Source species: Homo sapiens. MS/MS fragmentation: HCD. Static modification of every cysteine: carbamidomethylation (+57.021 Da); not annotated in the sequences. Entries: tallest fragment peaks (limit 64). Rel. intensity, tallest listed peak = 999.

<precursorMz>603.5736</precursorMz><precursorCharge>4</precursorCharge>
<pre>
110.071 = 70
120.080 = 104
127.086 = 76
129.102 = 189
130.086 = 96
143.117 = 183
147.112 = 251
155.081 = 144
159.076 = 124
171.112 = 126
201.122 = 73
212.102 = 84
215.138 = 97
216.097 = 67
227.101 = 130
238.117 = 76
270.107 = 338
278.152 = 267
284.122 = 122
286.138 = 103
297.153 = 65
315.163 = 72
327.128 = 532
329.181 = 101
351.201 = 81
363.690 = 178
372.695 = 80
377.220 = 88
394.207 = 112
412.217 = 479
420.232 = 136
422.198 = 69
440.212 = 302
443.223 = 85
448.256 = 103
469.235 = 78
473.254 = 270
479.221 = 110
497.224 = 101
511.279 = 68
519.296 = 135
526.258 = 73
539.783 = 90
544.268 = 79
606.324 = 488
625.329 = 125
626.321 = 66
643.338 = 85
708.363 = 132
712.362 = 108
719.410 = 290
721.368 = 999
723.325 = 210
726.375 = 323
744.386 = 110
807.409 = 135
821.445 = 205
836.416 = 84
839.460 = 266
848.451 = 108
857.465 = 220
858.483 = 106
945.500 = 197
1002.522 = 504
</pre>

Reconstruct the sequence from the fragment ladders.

A precursor at m/z 603.5736 with charge 4+ means a neutral mass of 2410.265 Da.

Starting from water plus a proton (19.018), the y series reads from the C-terminus:
y1 147.112: +128.094 = K
y2 278.152: +131.040 = M
y3 377.220: +99.068 = V
y4 448.256: +71.036 = A
y5 519.296: +71.040 = A
y6 606.324: +87.028 = S
y7 719.410: +113.086 = L/I
y8 848.451: +129.041 = E
y9 945.500: +97.049 = P
y10 1002.522: +57.022 = G
Subtract the last y ion from the whole peptide (MH+): 1408.75 = a gap that this step does not resolve

b fragments, read from the N-terminus, starting with one proton (1.007):
b2 159.076: +158.069 = a gap that could be A + S, or G + T
b3 216.097: +57.021 = G
b4 315.163: +99.066 = V
b5 443.223: +128.060 = Q
b6 544.268: +101.045 = T
b7 643.338: +99.070 = V
b8 744.386: +101.048 = T
b9 857.465: +113.079 = L/I

From b 857.465, y 1002.522 and the neutral mass: 552.29 = a gap that this step does not resolve

These steps get as far as [158.069 Da]GVQTVTL[552.29 Da]GPELSAAVMK, leaving the gaps open. Each L may be isoleucine.

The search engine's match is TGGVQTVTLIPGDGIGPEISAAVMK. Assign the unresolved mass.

158.069 Da is TG, whose residues add up to 158.069.
552.29 Da is IPGDGI, whose residues add up to 552.291.
The peptide's calculated mass is 2410.278 Da.

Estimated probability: 0.99
Fragment ions: 147.112: y1, 278.152: y2, 377.220: y3, 448.256: y4, 519.296: y5, 606.324: y6, 719.410: y7, 848.451: y8, 945.500: y9, 473.254: y9++, 1002.522: y10, 721.368: y15++, 159.076: b2, 216.097: b3, 315.163: b4, 443.223: b5, 544.268: b6, 643.338: b7, 744.386: b8, 857.465: b9, 129.102: y1-H2O, 130.086: y1-NH3, 351.201: y7-H2O++, 712.362: y15-H2O++, 297.153: b4-H2O, 526.258: b6-H2O, 625.329: b7-H2O, 726.375: b8-H2O, 839.460: b9-H2O, 127.086: internal PG-CO, 143.117: internal GI-CO, 155.081: internal PG, 171.112: internal GI, 201.122: internal TV, 215.138: internal TL, 227.101: internal PE, 270.107: internal PGD, 284.122: internal GPE, 286.138: internal DGI, 327.128: internal PGDG, 329.181: internal VQT, 440.212: internal PGDGI